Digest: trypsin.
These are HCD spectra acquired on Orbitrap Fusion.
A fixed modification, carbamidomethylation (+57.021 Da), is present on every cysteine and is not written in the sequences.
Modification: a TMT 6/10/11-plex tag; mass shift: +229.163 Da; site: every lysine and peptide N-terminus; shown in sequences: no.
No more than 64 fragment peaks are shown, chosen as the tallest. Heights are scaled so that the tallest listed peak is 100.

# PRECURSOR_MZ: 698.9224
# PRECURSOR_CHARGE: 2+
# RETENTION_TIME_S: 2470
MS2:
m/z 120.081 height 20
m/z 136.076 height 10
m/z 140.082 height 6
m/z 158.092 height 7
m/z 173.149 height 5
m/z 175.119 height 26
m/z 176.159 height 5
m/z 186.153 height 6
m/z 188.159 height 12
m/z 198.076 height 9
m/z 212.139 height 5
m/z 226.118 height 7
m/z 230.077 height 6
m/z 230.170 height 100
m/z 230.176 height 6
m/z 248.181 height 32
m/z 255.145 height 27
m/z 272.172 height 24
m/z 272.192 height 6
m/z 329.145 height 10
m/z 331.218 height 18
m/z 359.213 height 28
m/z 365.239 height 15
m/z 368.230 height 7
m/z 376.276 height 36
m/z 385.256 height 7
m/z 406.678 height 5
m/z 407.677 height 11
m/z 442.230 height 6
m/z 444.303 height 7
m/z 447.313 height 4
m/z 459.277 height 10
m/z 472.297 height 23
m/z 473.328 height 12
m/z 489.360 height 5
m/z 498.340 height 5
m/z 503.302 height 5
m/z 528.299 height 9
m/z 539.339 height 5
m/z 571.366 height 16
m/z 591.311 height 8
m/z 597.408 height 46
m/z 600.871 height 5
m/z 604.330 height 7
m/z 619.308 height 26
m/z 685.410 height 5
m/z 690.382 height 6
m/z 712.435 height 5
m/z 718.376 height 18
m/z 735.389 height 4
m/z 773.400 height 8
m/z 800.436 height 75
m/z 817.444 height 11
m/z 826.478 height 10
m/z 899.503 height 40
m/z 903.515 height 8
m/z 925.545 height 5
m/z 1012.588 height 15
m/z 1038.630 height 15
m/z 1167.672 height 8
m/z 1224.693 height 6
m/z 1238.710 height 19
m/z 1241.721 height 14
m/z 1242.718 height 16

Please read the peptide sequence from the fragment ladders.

The neutral mass of the precursor (m/z 698.9224, 2+) is 1395.830 Da.

In the y series, reading runs from the C-terminus and begins at water plus a proton (19.018):
y1 175.119: +156.101 = R
y2 272.172: +97.053 = P
y3 385.256: +113.084 = L/I
y4 498.340: +113.084 = L/I
y5 597.408: +99.068 = V
y6 712.435: +115.027 = D
y7 826.478: +114.043 = N
y8 925.545: +99.067 = V
y9 1038.630: +113.085 = L/I
The last y ion falls 358.21 short of MH+, which corresponds to E with the terminal +229.16

Start at 1.007 (a proton) and follow the b series from the N-terminus:
b1 359.213: +358.206 = E with the terminal +229.16
b2 472.297: +113.084 = L/I
b3 571.366: +99.069 = V
b4 685.410: +114.044 = N
b5 800.436: +115.026 = D
b6 899.503: +99.067 = V
b7 1012.588: +113.085 = L/I
What remains between the final b ion and the whole peptide (MH+, less water)? 366.24 = a gap that this step does not resolve

It matches ELVNDVILPR, which is 1395.829 Da by calculation. These steps cannot tell L from I.

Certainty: 99%
What each peak is:
mz,ion
158.092,y_1-NH3
175.119,y_1
230.077,internal ND
230.170,cleaved tag
255.145,y_2-NH3
272.172,y_2
329.145,internal VND
331.218,a_1
359.213,b_1
368.230,y_3-NH3
385.256,y_3
442.230,internal LVND
444.303,a_2
472.297,b_2
498.340,y_4
571.366,b_3
597.408,y_5
685.410,b_4
712.435,y_6
800.436,b_5
826.478,y_7
899.503,b_6
925.545,y_8
1012.588,b_7
1038.630,y_9